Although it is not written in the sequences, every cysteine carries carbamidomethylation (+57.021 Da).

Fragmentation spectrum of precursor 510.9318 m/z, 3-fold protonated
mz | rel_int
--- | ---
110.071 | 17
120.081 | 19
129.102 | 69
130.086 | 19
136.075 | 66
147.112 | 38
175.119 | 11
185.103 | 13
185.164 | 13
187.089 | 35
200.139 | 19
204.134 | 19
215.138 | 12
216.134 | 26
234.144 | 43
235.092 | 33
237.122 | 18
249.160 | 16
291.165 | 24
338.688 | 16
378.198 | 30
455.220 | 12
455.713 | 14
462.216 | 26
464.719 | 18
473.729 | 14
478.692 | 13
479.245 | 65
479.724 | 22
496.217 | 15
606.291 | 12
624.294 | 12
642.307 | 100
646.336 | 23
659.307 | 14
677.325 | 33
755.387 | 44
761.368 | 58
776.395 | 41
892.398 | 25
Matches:
1) SKFAN[Deamidated]GAVIYTSSGK (0.95)
Modifications: deamidation on N5
Elemental formula: C68H107N17O23
Monoisotopic mass: 1529.7726 Da
Intensity explained: 59%
Measured neutral mass: 1529.774 Da
Identified fragments:
* 147.112 = y1
* 204.134 = y2
* 291.165 = y3
* 378.198 = y4
* 479.245 = y5
* 642.307 = y6
* 755.387 = y7
* 216.134 = b2
* 606.291 = b6
* 677.325 = b7
* 776.395 = b8
* 129.102 = y1-H2O
* 130.086 = y1-NH3
* 462.216 = y5-NH3
* 624.294 = y6-H2O
* 659.307 = b7-H2O
* 120.081 = immonium F
* 136.075 = immonium Y

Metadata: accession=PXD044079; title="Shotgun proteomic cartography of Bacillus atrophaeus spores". The sample comes from Bacillus atrophaeus ATCC 9372. The sample: strain: ATCC 9372; material: spores; extract: SDS-PAGE single band, trypsin digest. Protease for the digest: trypsin. The mass spectrometer used for acquisition was Q Exactive HF.